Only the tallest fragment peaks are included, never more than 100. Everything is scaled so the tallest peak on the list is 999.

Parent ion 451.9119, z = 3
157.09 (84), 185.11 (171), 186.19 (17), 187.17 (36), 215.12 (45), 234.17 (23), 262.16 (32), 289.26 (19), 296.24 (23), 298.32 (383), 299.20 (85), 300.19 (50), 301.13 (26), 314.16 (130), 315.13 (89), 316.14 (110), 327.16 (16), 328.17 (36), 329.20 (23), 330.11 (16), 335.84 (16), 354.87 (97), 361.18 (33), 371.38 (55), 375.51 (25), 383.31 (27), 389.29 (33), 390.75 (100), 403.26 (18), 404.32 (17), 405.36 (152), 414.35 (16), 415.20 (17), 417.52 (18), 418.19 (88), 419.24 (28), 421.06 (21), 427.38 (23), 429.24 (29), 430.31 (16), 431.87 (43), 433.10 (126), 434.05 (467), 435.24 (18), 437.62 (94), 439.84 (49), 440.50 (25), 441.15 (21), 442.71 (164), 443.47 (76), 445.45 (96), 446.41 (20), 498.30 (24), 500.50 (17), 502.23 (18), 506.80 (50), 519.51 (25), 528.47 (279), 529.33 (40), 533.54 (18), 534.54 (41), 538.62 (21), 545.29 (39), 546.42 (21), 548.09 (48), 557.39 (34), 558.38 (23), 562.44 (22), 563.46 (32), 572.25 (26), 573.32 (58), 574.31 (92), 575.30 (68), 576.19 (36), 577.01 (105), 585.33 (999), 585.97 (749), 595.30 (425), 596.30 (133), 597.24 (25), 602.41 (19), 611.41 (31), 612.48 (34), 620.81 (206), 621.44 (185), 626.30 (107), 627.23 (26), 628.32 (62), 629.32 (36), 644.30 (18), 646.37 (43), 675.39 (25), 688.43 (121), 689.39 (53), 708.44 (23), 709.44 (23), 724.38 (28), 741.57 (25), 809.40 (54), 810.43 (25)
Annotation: 157.09 [a2 or y1-H2O] | 185.11 [b2] | 298.32 [y5++] | 354.87 [y6++] | 383.31 [y3] | 390.75 [y10+++] | 405.36 [y7++] | 418.19 [a4] | 498.30 [y4] | 528.47 [y9++] | 545.29 [b5] | 585.33 [y10++] | 595.30 [y5] | 596.30 [y5 isotope] | 620.81 [y11++] | 646.37 [b6] | 708.44 [y6] | 809.40 [y7] | 810.43 [y7 isotope]
Sequence: LANFVTIPDHAR
Confidence in the match: very high
Other possibilities: none
Modifications: none
Formula: C61H96N18O17
Mass error: -4.6 ppm
Share of listed intensity explained: 42%
Backbone bonds with an ion: 8 of 11
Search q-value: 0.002
From protein: Glycosyl transferase CAP10 domain-containing protein (CHLRE_07g329350v5, A0A2K3DJU0)
Protein positions: 269-280
Protein's organism: Chlamydomonas reinhardtii
Residues the ladder does not order: F4-V5, H10-R12

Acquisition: In terms of species, the sample is from Chlamydomonas reinhardtii. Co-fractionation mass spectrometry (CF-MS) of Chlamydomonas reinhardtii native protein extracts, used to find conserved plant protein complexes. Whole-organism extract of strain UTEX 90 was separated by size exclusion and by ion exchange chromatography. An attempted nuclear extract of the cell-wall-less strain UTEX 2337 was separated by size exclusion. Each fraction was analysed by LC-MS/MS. Proteolytic enzyme: trypsin. Low-resolution MS/MS; allow 0.5 m/z on fragment masses.